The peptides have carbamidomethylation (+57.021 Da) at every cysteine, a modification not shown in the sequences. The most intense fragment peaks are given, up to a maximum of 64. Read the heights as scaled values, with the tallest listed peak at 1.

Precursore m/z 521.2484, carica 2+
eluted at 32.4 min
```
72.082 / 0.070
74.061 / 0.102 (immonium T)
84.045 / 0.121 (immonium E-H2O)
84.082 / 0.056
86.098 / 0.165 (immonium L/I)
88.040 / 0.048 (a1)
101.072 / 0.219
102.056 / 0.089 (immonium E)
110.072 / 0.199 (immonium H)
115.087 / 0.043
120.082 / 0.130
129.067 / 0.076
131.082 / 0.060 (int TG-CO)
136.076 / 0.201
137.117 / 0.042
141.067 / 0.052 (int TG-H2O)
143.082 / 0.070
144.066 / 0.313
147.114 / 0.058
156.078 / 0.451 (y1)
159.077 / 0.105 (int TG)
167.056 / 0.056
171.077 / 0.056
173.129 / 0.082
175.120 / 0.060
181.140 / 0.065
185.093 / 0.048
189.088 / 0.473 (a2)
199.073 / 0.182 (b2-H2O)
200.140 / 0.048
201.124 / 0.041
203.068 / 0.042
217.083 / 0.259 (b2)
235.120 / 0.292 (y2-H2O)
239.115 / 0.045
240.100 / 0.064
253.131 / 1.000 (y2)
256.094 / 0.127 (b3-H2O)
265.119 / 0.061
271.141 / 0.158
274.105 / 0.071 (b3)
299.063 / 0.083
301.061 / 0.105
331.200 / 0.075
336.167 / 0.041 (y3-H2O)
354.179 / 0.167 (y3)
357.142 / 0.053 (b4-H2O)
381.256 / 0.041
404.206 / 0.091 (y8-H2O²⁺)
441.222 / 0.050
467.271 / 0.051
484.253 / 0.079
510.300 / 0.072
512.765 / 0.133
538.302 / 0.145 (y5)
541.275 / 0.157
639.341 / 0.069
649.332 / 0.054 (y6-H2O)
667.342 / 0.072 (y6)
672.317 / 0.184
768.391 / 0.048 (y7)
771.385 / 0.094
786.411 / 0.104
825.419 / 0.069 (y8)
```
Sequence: DTGTEALTPH
Assignment confidence: near certain
Modifications: none
Calculated mass: 1040.4775 Da
Bond coverage: 7 of 9
Measured neutral mass: 1040.482 Da
Stretches of unproven order: D1-T2, A6-L7

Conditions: Sample source (organism): Homo sapiens. Sample conditions: material: cultured cells; fraction: HILIC fraction 10. The peptide ions were fragmented by HCD.